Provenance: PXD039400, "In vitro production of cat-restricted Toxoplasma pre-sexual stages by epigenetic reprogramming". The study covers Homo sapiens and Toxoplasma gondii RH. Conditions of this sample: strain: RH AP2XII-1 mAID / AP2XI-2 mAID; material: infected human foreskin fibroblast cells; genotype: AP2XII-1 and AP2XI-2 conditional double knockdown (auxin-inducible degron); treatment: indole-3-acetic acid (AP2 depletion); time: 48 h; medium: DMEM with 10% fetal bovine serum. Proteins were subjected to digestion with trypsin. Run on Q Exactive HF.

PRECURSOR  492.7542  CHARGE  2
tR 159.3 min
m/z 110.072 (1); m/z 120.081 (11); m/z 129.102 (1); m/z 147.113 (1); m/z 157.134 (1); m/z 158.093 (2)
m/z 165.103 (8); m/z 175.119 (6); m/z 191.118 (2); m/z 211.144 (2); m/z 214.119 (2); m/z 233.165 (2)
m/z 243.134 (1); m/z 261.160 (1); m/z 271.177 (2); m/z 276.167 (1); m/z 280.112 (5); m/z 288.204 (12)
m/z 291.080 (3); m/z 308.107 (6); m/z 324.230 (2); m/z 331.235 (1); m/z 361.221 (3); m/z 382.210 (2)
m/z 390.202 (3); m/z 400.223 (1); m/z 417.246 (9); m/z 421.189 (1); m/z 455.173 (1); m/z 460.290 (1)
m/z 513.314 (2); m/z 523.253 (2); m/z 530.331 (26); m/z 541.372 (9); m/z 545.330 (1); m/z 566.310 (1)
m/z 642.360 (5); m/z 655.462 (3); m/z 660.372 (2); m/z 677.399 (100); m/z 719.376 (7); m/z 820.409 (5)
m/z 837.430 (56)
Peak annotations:
- 120.081: immonium F
- 158.093: y1-NH3
- 175.119: y1
- 233.165: int. FI-CO
- 243.134: int. IE
- 261.160: int. FI
- 271.177: y2-NH3
- 280.112: a2
- 288.204: y2
- 308.107: b2
- 390.202: int. FIE
- 400.223: y3-NH3
- 417.246: y3
- 421.189: int. C[Carbamidomethyl]FI
- 455.173: b3
- 530.331: y4
- 660.372: y5-NH3
- 677.399: y5
- 820.409: y6-NH3
- 837.430: y6
Best match: FC[Carbamidomethyl]FIELR (confidence 99%)
PTMs: carbamidomethylation on C2 | Formula: C46H69N11O11S | Calculated monoisotopic mass: 983.4899 Da | Precursor mass error: +4.0 ppm | Intensity explained: 80% | Backbone bonds with an ion: 6 of 6 | Organism: Toxoplasma gondii | Neutral mass: 983.494 Da | Residues whose order the peaks leave open: none